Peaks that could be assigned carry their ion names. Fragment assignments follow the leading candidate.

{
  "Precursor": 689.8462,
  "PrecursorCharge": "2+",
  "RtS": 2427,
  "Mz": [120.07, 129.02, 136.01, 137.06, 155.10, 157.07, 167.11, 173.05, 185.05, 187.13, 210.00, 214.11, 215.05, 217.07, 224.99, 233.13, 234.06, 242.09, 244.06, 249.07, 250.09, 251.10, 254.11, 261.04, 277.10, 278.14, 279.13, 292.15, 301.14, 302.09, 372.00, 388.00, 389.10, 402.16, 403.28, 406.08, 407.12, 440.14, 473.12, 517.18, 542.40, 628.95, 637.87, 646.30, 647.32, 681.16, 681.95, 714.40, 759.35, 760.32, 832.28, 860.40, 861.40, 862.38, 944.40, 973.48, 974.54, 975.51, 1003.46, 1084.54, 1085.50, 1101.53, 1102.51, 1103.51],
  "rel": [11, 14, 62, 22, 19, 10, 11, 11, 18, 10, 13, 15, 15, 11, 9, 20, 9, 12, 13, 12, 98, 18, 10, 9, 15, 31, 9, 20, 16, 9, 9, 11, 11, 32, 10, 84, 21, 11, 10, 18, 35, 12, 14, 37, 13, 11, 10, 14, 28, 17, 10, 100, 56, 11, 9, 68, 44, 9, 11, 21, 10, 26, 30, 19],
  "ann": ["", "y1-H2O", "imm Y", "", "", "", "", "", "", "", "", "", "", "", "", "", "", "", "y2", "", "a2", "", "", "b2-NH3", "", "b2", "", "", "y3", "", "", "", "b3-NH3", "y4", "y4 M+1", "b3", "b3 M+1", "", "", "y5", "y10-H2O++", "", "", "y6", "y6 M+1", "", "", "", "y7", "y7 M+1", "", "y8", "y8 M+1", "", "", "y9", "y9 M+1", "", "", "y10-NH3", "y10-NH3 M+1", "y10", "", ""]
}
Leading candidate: NYQITIEDTGPK
Probability: 0.99
Monoisotopic mass: 1377.6776 Da
Bond coverage: 9 of 11
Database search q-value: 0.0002
Protein match: Cytosolic neutral trehalase (NTH1, P32356)
Location: 118-129

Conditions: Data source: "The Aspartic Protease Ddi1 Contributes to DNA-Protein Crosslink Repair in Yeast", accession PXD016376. Organism(s): Saccharomyces cerevisiae. Sample conditions: material: chromatin fraction. enzyme=trypsin. Instrument = Orbitrap Fusion; fragmentation = HCD. Expect fragment mass errors of up to 0.5 m/z.